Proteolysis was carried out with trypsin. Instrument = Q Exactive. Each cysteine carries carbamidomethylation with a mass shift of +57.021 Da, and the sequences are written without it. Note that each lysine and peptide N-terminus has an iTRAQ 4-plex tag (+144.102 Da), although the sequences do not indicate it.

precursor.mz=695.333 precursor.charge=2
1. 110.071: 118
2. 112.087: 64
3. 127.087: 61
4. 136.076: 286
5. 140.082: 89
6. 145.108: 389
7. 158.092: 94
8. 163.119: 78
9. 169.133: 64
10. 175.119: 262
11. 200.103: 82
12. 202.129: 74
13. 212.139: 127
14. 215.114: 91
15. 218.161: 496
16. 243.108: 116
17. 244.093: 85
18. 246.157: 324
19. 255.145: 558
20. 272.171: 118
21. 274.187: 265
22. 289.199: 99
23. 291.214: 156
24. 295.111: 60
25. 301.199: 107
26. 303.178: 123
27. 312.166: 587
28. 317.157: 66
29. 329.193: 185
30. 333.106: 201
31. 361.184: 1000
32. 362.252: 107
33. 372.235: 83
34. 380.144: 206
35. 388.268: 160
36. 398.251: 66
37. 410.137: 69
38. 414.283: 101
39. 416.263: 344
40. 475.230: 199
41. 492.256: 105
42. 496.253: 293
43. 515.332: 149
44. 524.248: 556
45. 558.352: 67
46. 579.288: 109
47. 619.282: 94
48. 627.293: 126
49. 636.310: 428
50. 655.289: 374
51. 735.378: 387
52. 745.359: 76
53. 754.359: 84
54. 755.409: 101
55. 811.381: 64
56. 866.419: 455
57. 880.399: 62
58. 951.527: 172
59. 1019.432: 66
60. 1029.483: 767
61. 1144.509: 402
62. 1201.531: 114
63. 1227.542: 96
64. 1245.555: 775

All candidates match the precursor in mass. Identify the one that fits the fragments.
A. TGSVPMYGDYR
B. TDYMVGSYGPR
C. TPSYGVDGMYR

Option B, TDYMVGSYGPR. b and y ions matched to peaks: 4 for A, 16 for B and 3 for C.

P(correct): 0.99
Annotated peaks: y1 +R = 175.119; y2 +P = 272.171; y3 +G = 329.193; y4 +Y = 492.256; y5 +S = 579.288; y6 +G = 636.310; y7 +V = 735.378; y8 +M = 866.419; y9 +Y = 1029.483; y10 +D = 1144.509; b1 +T = 246.157; b2 +D = 361.184; b3 +Y = 524.248; b4 +M = 655.289; b5 +V = 754.359; b6 +G = 811.381; y1-NH3 = 158.092; y2-NH3 = 255.145; y3-NH3 = 312.166; y4-NH3 = 475.230; y6-NH3 = 619.282; b7-H2O = 880.399; a1 = 218.161; a3 = 496.253; a4 = 627.293; internal YM = 295.111; internal DYM = 410.137; R-NH3 immonium = 112.087; Y immonium = 136.076; intact tag = 145.108